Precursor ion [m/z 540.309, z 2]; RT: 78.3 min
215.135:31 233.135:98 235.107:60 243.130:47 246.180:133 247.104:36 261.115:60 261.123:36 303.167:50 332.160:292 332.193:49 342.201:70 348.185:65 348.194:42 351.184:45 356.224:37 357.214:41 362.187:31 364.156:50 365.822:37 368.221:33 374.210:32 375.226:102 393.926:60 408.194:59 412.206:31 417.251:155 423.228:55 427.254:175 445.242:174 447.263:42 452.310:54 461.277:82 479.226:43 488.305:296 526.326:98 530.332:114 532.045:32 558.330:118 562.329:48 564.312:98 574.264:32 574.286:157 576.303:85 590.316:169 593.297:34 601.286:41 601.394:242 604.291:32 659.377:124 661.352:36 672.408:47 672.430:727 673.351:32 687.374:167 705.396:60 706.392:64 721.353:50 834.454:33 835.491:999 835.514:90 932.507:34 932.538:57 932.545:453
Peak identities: 246.180 [y2] | 375.226 [y3] | 488.305 [y4] | 601.394 [y5] | 672.430 [y6] | 835.491 [y7] | 932.545 [y8] | 408.194 [b3] | 479.226 [b4] | 705.396 [b6] | 834.454 [b7] | 357.214 [y3-H2O] | 687.374 [b6-H2O] | 235.107 [int. YA] | 261.123 [int. PY] | 332.160 [int. PYA] | 342.201 [int. LEV] | 348.194 [int. YAI] | 427.254 [int. AILE] | 445.242 [int. PYAI] | 461.277 [int. YAIL] | 558.330 [int. PYAIL]
Assignment: FPYAILEVK
Probability correct: 99%
Could also be: n/a
Modifications: none | Elemental formula: C54H82N10O13 | Monoisotopic mass: 1078.6063 Da | Intensity explained: 63% | Backbone bonds with an ion: 7 of 8 | Source protein: Vacuolar transporter chaperone complex subunit 4 (vtc4, P78810) | Species: Schizosaccharomyces pombe | Neutral mass: 1078.603 Da

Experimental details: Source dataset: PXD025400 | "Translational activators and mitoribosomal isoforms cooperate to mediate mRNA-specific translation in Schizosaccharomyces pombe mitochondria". The material is from Schizosaccharomyces pombe 927. Experimental condition: material: mitochondria; extract: anti-cMyc immunoprecipitate. Proteolysis: trypsin. Acquisition instrument: timsTOF Pro.